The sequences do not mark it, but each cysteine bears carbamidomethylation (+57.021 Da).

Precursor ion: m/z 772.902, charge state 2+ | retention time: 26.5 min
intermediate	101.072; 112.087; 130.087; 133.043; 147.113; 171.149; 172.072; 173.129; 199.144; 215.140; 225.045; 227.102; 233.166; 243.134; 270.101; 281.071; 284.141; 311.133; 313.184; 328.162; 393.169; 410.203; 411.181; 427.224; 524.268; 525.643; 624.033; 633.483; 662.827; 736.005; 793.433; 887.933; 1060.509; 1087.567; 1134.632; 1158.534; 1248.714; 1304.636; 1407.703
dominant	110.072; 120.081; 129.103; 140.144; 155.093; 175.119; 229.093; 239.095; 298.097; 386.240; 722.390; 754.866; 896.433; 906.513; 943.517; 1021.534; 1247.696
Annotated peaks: 175.119 is y1 +R, 722.390 is y6, 793.433 is y7 +A, 906.513 is y8 +I, 1021.534 is y9 +D, 1134.632 is y10 +L, 1247.696 is y11 +L, 298.097 is b2 +HC, 411.181 is b3 +L, 524.268 is b4 +L, 393.169 is b3-18, 270.101 is a2, 110.072 is Imm-H, 112.087 is Imm-R-17, 133.043 is Imm-C(cam)
Candidate sequences: {"HCLLDIAPHAIER": 0.90}
Molecular formula: C67H109N21O19S; Calculated monoisotopic mass: 1543.7929 Da; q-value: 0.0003; Protein match: Disks large homolog 5 (DLG5, Q8TDM6); Measured neutral mass: 1543.789 Da

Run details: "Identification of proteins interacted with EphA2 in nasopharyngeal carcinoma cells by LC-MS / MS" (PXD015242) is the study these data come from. organism=Homo sapiens. Recorded for this sample: strain: 5-8F nasopharyngeal carcinoma cell line; material: cell lysate; health: nasopharyngeal carcinoma; extract: anti-EphA2 co-immunoprecipitate, SDS-PAGE in-gel tryptic digest. Protein digestion was performed with trypsin. The spectra come from Q Exactive, and fragmentation was by HCD.